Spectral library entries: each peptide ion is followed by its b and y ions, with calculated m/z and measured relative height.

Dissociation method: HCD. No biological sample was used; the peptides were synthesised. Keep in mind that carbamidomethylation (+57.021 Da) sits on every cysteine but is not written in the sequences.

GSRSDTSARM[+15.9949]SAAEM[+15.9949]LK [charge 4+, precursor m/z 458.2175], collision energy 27
145.0608 Th / 2 b2
147.1128 Th / 7 y1
252.1141 Th / 6 b5²⁺
260.1969 Th / 6 y2
301.1619 Th / 3 b3
302.6379 Th / 14 b6²⁺
304.1596 Th / 9 y5²⁺
306.8178 Th / 2 b9³⁺
346.1539 Th / 4 b7²⁺
355.8296 Th / 8 b10³⁺
384.8402 Th / 8 b11³⁺
388.1939 Th / 4 b4
407.2323 Th / 14 y3
409.5338 Th / 1 y11³⁺
443.2163 Th / 2 y12³⁺
459.7230 Th / 4 b9²⁺
503.2209 Th / 26 b5
533.2407 Th / 17 b10²⁺
534.7625 Th / 10 y9²⁺
536.2748 Th / 37 y4
562.6030 Th / 4 y15³⁺
570.2810 Th / 37 y10²⁺
576.7567 Th / 95 b11²⁺
591.6137 Th / 3 y16³⁺
604.2686 Th / 17 b6
607.3120 Th / 100 y5
612.2753 Th / 34 b12²⁺
613.7970 Th / 55 y11²⁺
647.7939 Th / 8 b13²⁺
664.3209 Th / 11 y12²⁺
678.3491 Th / 4 y6
691.3005 Th / 3 b7
712.3151 Th / 3 b14²⁺
765.3811 Th / 2 y7
785.8328 Th / 3 b15²⁺

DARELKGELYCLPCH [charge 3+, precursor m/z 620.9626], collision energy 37
156.0768 Th / 100 y1
187.0713 Th / 8 b2
316.1074 Th / 22 y2
343.1725 Th / 6 b3
385.7114 Th / 6 b7²⁺
413.1602 Th / 87 y3
450.2327 Th / 14 b8²⁺
472.2150 Th / 14 b4
506.7747 Th / 8 b9²⁺
526.2442 Th / 13 y4
585.2991 Th / 23 b5
588.3064 Th / 4 b10²⁺
668.3217 Th / 2 b11²⁺
686.2749 Th / 11 y5
713.3940 Th / 15 b6
770.4155 Th / 4 b7
849.3382 Th / 8 y6
899.4581 Th / 13 b8
962.4222 Th / 2 y7
1012.5422 Th / 5 b9
1175.6055 Th / 2 b10

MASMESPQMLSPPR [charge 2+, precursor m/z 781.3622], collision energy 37
175.1190 Th / 41 y1
203.0849 Th / 22 b2
272.1717 Th / 27 y2
290.1169 Th / 24 b3
369.2245 Th / 49 y3
456.2565 Th / 31 y4
569.3406 Th / 17 y5
700.3810 Th / 7 y6
828.4396 Th / 7 y7
925.4924 Th / 100 y8
1012.5244 Th / 69 y9
1141.5670 Th / 44 y10
1272.6075 Th / 5 y11
1359.6395 Th / 8 y12

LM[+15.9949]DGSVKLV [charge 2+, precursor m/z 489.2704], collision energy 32
118.0863 Th / 29 y1
231.1703 Th / 66 y2
261.1267 Th / 61 b2
359.2653 Th / 79 y3
374.1889 Th / 13 b7²⁺
376.1537 Th / 25 b3
430.7310 Th / 10 b8²⁺
432.7284 Th / 18 y8²⁺
433.1751 Th / 12 b4
458.3337 Th / 16 y4
520.2072 Th / 13 b5
545.3657 Th / 11 y5
602.3872 Th / 35 y6
619.2756 Th / 27 b6
717.4141 Th / 100 y7
747.3705 Th / 43 b7
860.4546 Th / 13 b8
864.4495 Th / 47 y8

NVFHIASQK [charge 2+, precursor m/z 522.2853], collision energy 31
147.1128 Th / 28 y1
214.1186 Th / 57 b2
342.1954 Th / 26 y6²⁺
361.1870 Th / 10 b3
362.2034 Th / 11 y3
415.7296 Th / 49 y7²⁺
433.2405 Th / 36 y4
465.2638 Th / 10 y8²⁺
498.2459 Th / 20 b4
546.3246 Th / 43 y5
611.3300 Th / 10 b5
682.3671 Th / 14 b6
683.3835 Th / 60 y6
769.3992 Th / 4 b7
830.4519 Th / 100 y7
897.4577 Th / 6 b8

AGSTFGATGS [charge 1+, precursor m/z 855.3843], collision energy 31
264.1190 Th / 70 y3
317.1456 Th / 61 b4
335.1561 Th / 24 y4
392.1776 Th / 37 y5
464.2140 Th / 34 b5
521.2354 Th / 100 b6
539.2460 Th / 85 y6
592.2725 Th / 34 b7
693.3203 Th / 21 b8

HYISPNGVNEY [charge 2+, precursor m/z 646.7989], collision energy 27
182.0812 Th / 27 y1
301.1295 Th / 16 b2
311.1237 Th / 9 y2
356.6743 Th / 4 b6²⁺
385.1850 Th / 18 b7²⁺
414.2136 Th / 31 b3
425.1667 Th / 25 y3
434.7192 Th / 10 b8²⁺
491.7407 Th / 7 b9²⁺
501.2456 Th / 48 b4
524.2351 Th / 12 y4
556.2620 Th / 68 b10²⁺
581.2566 Th / 7 y5
598.2984 Th / 32 b5
695.2995 Th / 5 y6
712.3413 Th / 100 b6
769.3628 Th / 44 b7
792.3522 Th / 10 y7
868.4312 Th / 100 b8
879.3843 Th / 8 y8
982.4741 Th / 40 b9
1111.5167 Th / 29 b10

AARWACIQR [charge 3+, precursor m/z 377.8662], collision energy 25
143.0815 Th / 8 b2
175.1190 Th / 26 y1
208.6344 Th / 17 y3²⁺
243.1346 Th / 3 b4²⁺
278.6532 Th / 13 b5²⁺
288.6497 Th / 9 y4²⁺
299.1826 Th / 10 b3
303.1775 Th / 100 y2
324.1683 Th / 5 y5²⁺
358.6685 Th / 11 b6²⁺
416.2616 Th / 85 y3
417.2080 Th / 15 y6²⁺
485.2619 Th / 13 b4
495.2585 Th / 63 y7²⁺
530.7771 Th / 100 y8²⁺
556.2991 Th / 45 b5
576.2922 Th / 58 y4
647.3293 Th / 26 y5
716.3297 Th / 31 b6
829.4138 Th / 2 b7
833.4087 Th / 12 y6